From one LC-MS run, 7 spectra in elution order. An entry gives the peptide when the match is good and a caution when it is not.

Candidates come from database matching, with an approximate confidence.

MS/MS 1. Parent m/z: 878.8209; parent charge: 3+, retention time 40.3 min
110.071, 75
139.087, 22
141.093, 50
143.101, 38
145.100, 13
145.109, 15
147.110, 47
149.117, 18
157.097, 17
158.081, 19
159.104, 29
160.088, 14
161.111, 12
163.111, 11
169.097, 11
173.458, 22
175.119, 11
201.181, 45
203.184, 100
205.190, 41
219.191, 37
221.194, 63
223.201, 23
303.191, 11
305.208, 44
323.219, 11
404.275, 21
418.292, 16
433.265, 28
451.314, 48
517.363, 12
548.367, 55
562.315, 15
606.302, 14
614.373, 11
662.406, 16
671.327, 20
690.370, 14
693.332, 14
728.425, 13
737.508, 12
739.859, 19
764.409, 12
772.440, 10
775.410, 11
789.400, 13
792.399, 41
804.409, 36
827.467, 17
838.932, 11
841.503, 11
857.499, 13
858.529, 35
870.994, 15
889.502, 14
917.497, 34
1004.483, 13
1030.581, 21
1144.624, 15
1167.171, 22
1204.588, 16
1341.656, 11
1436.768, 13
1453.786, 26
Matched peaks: y1 +K[iTRAQ8plex] 451.314; y2 +P 548.367; y3 +N 662.406; y5 +PV 858.529; b3 +[iTRAQ8plex]-GED 606.302; b4 +S 693.332; b5 +V 792.399; b7 +PD 1004.483; b9 +TV 1204.588; b10 +H 1341.656; b10++ 671.327; b11++ +H 739.859; b12++ +V 789.400; b13++ +V 838.932; y5-NH3 841.503; a5 764.409; H immonium 110.071
Hits:
1. [iTRAQ8plex]-GEDSVPDTVHHVVVPVNPK[iTRAQ8plex] as its M+1 isotope	99%
Theoretical neutral mass: 2632.4434 Da; Backbone bonds with an ion: 13 of 18; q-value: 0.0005; Observed mass: 2633.441 Da (M+1 peak); Stretches of unproven order: G1-D3, P6-D7, T8-V9, P15-V16

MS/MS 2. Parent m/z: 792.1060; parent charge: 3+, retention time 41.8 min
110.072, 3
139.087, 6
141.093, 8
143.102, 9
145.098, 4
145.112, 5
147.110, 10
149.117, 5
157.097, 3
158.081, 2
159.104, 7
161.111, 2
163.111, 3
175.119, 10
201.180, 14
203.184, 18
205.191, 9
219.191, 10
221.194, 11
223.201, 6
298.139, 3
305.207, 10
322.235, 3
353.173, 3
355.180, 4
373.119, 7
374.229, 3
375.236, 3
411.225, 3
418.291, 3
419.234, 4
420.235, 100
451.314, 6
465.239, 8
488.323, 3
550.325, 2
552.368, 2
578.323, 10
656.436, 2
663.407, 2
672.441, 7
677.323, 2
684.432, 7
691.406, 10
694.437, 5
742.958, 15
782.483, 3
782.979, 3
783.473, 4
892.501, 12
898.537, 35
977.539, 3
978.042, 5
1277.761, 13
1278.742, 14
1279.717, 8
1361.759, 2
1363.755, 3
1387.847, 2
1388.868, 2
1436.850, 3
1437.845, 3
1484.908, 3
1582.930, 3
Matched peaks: y1 +R 175.119; y3 +VT 375.236; y4 +I 488.323; y6 +AI 672.441; y8 +PE 898.537; y10 +GK[iTRAQ8plex] 1387.847; y10++ 694.437; y11 +P 1484.908; y11++ 742.958; y15++ 977.539; b1 +[iTRAQ8plex]-D 420.235; b3 +PC[Carbamidomethyl] 677.323; y7-H2O 783.473; y12-H2O++ 782.483; y12-NH3++ 782.979; int(PEA) 298.139; int(PC[Carbamidomethyl]D) 373.119; int(PEAI) 411.225; int(PPGK[iTRAQ8plex]) 684.432; y15++ iso1 978.042
Hits:
1. [iTRAQ8plex]-DPC[Carbamidomethyl]DPPGK[iTRAQ8plex]PEAIIVTR as its M+1 isotope	99%
Theoretical neutral mass: 2372.2983 Da; Backbone bonds with an ion: 9 of 15; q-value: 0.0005; Observed mass: 2373.296 Da (M+1 peak); Stretches of unproven order: P2-C3, D4-P5, G7-K8, P9-E10, A11-I12, V14-T15

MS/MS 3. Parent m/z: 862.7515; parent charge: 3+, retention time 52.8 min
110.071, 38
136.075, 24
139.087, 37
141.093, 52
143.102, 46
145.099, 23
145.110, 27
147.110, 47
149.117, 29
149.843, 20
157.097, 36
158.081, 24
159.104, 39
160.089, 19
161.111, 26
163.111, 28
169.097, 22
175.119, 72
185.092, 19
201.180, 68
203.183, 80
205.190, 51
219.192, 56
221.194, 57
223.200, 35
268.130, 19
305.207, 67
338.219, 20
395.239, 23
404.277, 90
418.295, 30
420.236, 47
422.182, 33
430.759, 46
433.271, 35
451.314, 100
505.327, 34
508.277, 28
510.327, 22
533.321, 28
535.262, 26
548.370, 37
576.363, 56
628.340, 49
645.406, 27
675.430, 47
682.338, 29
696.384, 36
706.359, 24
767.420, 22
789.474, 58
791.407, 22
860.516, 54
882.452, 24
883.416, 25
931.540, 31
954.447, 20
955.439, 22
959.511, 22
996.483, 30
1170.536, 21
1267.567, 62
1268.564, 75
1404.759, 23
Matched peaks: y1 +R 175.119; y3 +SC[Carbamidomethyl] 422.182; y4 +I 535.262; y5 +F 682.338; y7 +SN 883.416; y8 +A 954.447; y10 +SE 1170.536; y11 +P 1267.567; b1 +[iTRAQ8plex]-V 404.277; b2 +T 505.327; b3 +A 576.363; b4 +V 675.430; b5 +N 789.474; b6 +A 860.516; b7 +A 931.540; a3 548.370; y11 iso1 1268.564
Hits:
1. [iTRAQ8plex]-VTAVNAAGNSEPSEASNFISC[Carbamidomethyl]R as its M+1 isotope	65%
2. [iTRAQ8plex]-VTAVNAAGN[Deamidated]SEPSEASNFISC[Carbamidomethyl]R	35%
The 1 Da shift has two readings: isotope or deamidation.
Observed mass: 2585.233 Da (M+1 peak)

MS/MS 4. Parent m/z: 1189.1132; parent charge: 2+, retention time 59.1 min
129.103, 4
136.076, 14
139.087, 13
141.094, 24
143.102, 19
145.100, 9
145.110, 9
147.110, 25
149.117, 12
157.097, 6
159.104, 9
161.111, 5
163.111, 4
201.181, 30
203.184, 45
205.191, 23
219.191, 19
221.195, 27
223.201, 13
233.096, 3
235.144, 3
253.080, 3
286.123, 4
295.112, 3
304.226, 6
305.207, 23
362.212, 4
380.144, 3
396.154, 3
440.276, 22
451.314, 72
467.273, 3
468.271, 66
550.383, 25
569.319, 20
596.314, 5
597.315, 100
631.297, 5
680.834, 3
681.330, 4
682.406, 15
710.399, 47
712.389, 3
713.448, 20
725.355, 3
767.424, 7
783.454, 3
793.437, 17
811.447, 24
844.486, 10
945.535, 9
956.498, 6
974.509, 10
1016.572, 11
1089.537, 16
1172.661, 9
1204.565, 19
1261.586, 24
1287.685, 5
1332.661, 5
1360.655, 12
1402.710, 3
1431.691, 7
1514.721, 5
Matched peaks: y1 +K[iTRAQ8plex] 451.314; y2 +V 550.383; y3 +Y 713.448; y4 +M 844.486; y5 +T 945.535; y6 +A 1016.572; y8 +GV 1172.661; y9 +D 1287.685; y10 +D 1402.710; b1 +[iTRAQ8plex]-Y 468.271; b2 +E 597.315; b3 +I 710.399; b4 +T 811.447; b5 +Y 974.509; b6 +D 1089.537; b7 +D 1204.565; b8 +G 1261.586; b9 +V 1360.655; b10 +A 1431.691; b4-H2O 793.437; b5-H2O 956.498; b11-H2O 1514.721; a1 440.276; a2 569.319; a3 682.406; a4 783.454; a9 1332.661; int(GV-CO) 129.103; int(GV) 157.097; int(TM) 233.096; int(MY) 295.112; int(TYD) 380.144; Y immonium 136.076
Hits:
1. [iTRAQ8plex]-YEITYDDGVATMYVK[iTRAQ8plex] as its M+1 isotope	99%
Theoretical neutral mass: 2375.2180 Da; Backbone bonds with an ion: 14 of 14; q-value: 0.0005; Observed mass: 2376.212 Da (M+1 peak); Stretches of unproven order: none

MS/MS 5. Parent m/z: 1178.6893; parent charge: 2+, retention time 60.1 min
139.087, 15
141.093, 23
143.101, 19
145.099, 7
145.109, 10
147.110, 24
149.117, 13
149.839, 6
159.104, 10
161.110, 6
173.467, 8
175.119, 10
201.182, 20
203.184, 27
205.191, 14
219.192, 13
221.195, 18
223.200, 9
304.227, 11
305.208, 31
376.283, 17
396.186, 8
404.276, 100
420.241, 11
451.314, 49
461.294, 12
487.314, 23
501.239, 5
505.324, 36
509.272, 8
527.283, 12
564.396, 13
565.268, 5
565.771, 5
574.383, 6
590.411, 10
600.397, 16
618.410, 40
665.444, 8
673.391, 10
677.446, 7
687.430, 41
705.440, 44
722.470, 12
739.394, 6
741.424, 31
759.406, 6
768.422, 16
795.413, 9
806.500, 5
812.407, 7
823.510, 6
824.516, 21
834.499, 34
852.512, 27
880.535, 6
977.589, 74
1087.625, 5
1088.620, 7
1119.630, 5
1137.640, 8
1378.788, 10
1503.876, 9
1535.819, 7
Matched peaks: y1 +K[iTRAQ8plex] 451.314; y2 +L 564.396; y3 +T 665.444; y4 +G 722.470; y5 +T 823.510; y6 +G 880.535; y7 +P 977.589; y12 1503.876; b1 +[iTRAQ8plex]-V 404.276; b2 +T 505.324; b3 +L 618.410; b4 +S 705.440; b5 +F 852.512; b8 +PST 1137.640; b10 +LQ 1378.788; y5-NH3 806.500; y8-H2O 1087.625; y8-NH3 1088.620; b2-H2O 487.314; b3-H2O 600.397; b4-H2O 687.430; b5-H2O 834.499; b8-H2O 1119.630; a1 376.283; a3 590.411; a4 677.446; a5 824.516; int(PSTLQ) 527.283
Hits:
1. [iTRAQ8plex]-VTLSFPSTLQPGTGTLK[iTRAQ8plex] as its M+1 isotope	99%
Theoretical neutral mass: 2354.3671 Da; Backbone bonds with an ion: 13 of 16; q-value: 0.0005; Observed mass: 2355.364 Da (M+1 peak); Stretches of unproven order: P6-T8, L9-Q10

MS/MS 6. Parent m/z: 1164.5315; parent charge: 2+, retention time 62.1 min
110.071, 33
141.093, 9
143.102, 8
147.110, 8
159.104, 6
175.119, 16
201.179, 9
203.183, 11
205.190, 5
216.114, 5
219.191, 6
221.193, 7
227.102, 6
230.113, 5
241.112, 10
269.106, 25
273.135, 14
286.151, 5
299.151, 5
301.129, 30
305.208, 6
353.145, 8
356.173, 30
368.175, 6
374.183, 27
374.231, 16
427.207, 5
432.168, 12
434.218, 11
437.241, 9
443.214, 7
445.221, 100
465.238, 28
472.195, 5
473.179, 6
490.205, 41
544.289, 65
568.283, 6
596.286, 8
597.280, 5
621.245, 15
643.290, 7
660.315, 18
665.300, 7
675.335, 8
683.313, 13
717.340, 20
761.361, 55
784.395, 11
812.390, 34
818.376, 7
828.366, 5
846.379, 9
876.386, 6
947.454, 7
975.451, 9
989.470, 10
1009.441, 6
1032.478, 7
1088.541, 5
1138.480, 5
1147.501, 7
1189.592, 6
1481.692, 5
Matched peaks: y1 +R 175.119; y3 +MQ 434.218; y5 +PE 660.315; y6 +T 761.361; y7 +D 876.386; y8 +L 989.470; y9 +V 1088.541; y10 +T 1189.592; y12 +YE 1481.692; b1 +[iTRAQ8plex]-C[Carbamidomethyl] 465.238; b2 +M 596.286; b3 +S 683.313; b4 +Y 846.379; b5 +Y 1009.441; b6 +E 1138.480; y2-NH3 286.151; y5-NH3 643.290; b3-H2O 665.300; b4-H2O 828.366; a2 568.283
Hits:
1. [iTRAQ8plex]-C[Carbamidomethyl]MSYYETVLDTPEMQR as its M+1 isotope	99%
Theoretical neutral mass: 2326.0586 Da; Backbone bonds with an ion: 13 of 15; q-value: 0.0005; Observed mass: 2327.048 Da (M+1 peak); Stretches of unproven order: P12-E13, M14-Q15

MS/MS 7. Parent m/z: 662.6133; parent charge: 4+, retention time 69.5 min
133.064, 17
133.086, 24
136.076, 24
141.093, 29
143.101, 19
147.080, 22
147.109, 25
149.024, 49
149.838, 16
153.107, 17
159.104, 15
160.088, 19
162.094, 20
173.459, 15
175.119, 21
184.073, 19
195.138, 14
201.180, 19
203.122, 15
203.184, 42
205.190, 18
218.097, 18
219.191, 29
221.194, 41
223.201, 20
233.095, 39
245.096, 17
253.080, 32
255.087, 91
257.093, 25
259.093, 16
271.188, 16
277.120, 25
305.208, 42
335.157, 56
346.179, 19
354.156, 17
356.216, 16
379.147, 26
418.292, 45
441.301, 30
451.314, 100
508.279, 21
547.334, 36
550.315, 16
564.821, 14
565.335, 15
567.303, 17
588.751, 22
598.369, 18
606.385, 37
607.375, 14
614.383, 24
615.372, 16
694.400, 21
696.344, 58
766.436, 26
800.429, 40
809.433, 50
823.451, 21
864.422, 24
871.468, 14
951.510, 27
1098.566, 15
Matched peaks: y1 +K[iTRAQ8plex] 451.314; y4 +SNN 766.436; b1 +[iTRAQ8plex]-I 418.292; b2 +E 547.334; b3 +F 694.400; b4 +E 823.451; b6 +QF 1098.566; tag ion 305.208
Hits:
1. [iTRAQ8plex]-IEFEQFLPM[Oxidation]LQAISNNK[iTRAQ8plex] as its M+1 isotope	65%
2. [iTRAQ8plex]-IEFEQFLP[Oxidation]MLQAISNNK[iTRAQ8plex] as its M+1 isotope	30%
The peaks do not settle the modification site.
Observed mass: 2646.424 Da (M+1 peak)

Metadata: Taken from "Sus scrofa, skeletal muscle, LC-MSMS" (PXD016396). The sample was obtained from Sus scrofa domesticus. Sample conditions: run type: fraction series; strain: Duroc x Landrace x Large White crossbred; material: longissimus dorsi skeletal muscle; multiplexed diets: control (1.31% lysine), lysine deficiency (0.83% lysine), lysine rescue, pooled reference; fraction: 12. Enzyme used for proteolysis: trypsin. Setup: Orbitrap Fusion, HCD.